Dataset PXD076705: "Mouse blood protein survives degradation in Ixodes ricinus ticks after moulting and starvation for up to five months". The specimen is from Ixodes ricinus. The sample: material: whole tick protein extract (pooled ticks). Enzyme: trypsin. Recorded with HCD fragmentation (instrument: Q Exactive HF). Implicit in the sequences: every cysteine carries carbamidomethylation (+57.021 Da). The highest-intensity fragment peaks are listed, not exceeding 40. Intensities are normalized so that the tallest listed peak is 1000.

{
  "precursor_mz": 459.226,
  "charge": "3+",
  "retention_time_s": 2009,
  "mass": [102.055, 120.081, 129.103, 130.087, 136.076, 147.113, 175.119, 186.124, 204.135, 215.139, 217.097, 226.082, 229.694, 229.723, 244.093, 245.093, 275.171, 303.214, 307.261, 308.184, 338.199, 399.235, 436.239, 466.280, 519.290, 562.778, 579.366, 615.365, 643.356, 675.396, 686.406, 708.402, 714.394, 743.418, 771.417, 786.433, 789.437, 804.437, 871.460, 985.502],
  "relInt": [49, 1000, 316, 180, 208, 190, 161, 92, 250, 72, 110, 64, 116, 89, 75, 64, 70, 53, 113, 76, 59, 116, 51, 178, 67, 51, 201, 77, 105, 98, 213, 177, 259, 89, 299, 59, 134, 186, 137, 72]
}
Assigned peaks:
102.055: E immonium
120.081: F immonium
136.076: Y immonium
175.119: y1
245.093: b2-NH3
303.214: y2
436.239: y6++
466.280: y3
579.366: y4
708.402: y5
871.460: y6
985.502: y7
Ranking:
  FNENYEIYKR | 99%
Theoretical neutral mass: 1374.6568 Da; Bonds covered: 7 of 9